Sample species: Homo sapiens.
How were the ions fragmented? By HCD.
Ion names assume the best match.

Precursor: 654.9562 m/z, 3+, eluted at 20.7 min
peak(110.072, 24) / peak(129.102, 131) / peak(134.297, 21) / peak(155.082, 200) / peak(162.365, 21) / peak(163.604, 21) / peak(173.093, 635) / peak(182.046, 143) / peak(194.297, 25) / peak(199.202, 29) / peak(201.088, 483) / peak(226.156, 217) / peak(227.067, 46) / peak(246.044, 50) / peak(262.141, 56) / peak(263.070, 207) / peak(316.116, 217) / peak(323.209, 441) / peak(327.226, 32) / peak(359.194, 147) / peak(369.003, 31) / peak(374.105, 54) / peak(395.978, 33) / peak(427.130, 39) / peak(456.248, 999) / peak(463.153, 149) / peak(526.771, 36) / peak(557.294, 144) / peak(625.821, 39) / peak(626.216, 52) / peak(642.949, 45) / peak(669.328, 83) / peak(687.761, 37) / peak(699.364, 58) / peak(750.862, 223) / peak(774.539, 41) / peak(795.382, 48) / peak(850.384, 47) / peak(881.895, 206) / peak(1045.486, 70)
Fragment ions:
262.141: y2 +KD
359.194: y3 +P
456.248: y4 +P
557.294: y5 +T
699.364: y7 +AA
625.821: y12++
669.328: y13++ +S
750.862: y14++ +Y
881.895: y16++ +DM(+15.99)
201.088: b2 +AE
316.116: b3 +D
463.153: b4 +M(+15.99)
626.216: b5 +Y
173.093: a2
226.156: int. PK
263.070: int. DM(+15.99)
323.209: int. PPK
110.072: imm H
Suggested sequence: AEDM(+15.99)YSAQSHQAATPPKD
Conf.: 99%
Chemical formula: C81H123N23O32S
Theoretical neutral mass: 1961.8425 Da
Error: +2.2 ppm